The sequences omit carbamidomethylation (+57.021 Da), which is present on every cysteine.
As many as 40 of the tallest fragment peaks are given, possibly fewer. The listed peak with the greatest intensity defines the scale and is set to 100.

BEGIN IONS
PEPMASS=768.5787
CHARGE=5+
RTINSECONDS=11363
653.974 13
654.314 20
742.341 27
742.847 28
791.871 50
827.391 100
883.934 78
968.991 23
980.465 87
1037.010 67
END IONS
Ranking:
1. VKAQDRDGKPFELECEGLLAVCVQHEFDHLNGK (tentative)
Measured neutral mass: 3837.857 Da
Interpreted peaks: y14^2 at 827.391, b17^2 at 980.465, y15^2 at 883.934, b18^2 at 1037.010, y13^2 at 791.871, y12^2+i at 742.847, y12^2 at 742.341, y17^2 at 968.991, b17^3+i at 654.314, b17^3 at 653.974

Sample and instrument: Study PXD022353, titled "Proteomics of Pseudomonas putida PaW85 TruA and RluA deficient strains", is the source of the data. The material is from Pseudomonas putida KT2440. Recorded for this sample: strain: PaW85 (KT2440 isogenic); material: whole cells; genotype: wild type; medium: M9 glucose + casamino acids; time: mid-log phase. Proteins were cut into peptides with trypsin. The mass spectrometer was LTQ Orbitrap XL.